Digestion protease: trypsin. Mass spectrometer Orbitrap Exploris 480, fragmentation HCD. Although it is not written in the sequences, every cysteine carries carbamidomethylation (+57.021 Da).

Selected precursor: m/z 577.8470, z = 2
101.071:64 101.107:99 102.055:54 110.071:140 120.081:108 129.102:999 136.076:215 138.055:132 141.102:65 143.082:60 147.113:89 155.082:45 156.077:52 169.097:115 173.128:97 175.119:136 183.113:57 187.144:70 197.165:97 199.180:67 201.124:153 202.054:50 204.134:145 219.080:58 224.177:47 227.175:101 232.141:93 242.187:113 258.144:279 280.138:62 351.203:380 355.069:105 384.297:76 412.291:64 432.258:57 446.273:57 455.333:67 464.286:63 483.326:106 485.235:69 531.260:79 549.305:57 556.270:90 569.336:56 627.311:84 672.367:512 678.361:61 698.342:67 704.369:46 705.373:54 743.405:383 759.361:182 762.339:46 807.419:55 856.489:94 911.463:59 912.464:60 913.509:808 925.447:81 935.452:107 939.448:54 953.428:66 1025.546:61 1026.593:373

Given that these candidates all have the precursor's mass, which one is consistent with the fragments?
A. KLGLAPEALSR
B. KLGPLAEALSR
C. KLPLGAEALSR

Choice A (KLGLAPEALSR).

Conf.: confident
What each peak is: 101.107 -> a1, 102.055 -> imm(E), 175.119 -> y1, 224.177 -> b2-H2O, 242.187 -> b2, 384.297 -> a4, 412.291 -> b4, 446.273 -> y4, 455.333 -> a5, 483.326 -> b5, 569.336 -> prec-NH3++, 672.367 -> y6, 743.405 -> y7, 856.489 -> y8, 913.509 -> y9, 1026.593 -> y10